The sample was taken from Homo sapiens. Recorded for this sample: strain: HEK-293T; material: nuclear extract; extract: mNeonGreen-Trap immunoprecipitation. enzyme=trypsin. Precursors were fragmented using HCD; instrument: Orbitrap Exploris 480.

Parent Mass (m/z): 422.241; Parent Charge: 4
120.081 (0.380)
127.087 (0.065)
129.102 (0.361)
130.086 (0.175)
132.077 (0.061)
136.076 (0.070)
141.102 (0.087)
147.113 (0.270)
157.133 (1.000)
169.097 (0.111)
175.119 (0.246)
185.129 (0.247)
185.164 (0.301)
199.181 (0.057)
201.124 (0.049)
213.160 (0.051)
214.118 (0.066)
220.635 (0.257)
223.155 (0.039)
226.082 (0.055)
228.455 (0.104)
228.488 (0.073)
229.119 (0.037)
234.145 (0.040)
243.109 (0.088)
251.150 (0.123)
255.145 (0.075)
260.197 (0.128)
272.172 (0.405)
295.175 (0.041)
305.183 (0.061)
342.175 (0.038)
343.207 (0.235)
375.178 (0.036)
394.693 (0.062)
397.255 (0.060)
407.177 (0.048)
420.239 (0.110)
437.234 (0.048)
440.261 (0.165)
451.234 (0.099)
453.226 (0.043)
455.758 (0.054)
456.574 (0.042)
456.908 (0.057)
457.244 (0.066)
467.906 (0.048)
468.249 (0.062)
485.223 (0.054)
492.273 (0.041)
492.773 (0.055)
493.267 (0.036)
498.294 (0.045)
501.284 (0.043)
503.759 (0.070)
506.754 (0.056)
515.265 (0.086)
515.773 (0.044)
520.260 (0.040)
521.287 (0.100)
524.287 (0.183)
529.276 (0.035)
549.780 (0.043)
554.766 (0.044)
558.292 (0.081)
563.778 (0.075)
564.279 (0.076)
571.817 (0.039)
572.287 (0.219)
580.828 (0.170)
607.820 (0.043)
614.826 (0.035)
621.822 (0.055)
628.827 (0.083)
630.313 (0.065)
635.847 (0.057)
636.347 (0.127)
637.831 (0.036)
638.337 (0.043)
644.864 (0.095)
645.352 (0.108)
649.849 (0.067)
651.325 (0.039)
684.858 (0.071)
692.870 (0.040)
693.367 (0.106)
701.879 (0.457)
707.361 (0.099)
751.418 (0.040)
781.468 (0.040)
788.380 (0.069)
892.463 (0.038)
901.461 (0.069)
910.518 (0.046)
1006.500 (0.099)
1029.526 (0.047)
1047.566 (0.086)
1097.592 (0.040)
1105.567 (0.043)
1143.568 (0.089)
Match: ALVNQLHERVEHIK
Confidence: very strong
Mods: none; Chemical formula: C74H124N24O21; Explained intensity: 39%; Protein match: Methylcrotonoyl-CoA carboxylase beta chain, mitochondrial (MCCC2, Q9HCC0); Precursor neutral mass: 1684.935 Da
Marked peaks:
147.113,y1 +K
260.197,y2 +I
397.255,y3 +H
781.468,y6 +RVE
910.518,y7 +E
455.758,y7++
1047.566,y8 +H
524.287,y8++
644.864,y10++ +QL
701.879,y11++ +N
468.249,y11+++
751.418,y12++ +V
501.284,y12+++
185.129,b2 +AL
580.828,b10++
645.352,b11++ +E
129.102,y1-H2O
130.086,y1-NH3
515.773,y8-NH3++
635.847,y10-H2O++
692.870,y11-H2O++
693.367,y11-NH3++
571.817,b10-H2O++
636.347,b11-H2O++
157.133,a2
342.175,int. VNQ